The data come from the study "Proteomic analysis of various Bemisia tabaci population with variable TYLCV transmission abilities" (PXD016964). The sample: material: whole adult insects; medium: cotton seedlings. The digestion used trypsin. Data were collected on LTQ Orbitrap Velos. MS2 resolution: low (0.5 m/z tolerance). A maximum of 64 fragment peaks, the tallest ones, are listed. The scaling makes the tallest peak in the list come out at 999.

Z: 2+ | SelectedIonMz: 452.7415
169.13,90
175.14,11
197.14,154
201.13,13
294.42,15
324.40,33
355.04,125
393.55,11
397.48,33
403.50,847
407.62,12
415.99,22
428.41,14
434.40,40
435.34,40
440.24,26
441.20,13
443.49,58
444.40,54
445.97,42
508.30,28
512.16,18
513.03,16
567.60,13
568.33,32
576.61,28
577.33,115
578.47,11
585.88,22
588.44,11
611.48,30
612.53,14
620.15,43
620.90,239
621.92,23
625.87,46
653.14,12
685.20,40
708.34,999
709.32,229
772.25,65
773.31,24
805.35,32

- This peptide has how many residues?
  It has 8 residues.

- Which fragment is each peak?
  a2+ 169.13, b2+ 197.14, y6++ 355.04, y7++ 403.50, b5+ 508.30, y5+ 611.48, y5+ isotope 612.53, y6+ 708.34, y6+ isotope 709.32, y7+ 805.35

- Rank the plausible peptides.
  {"VPPVDYSK": "99%"}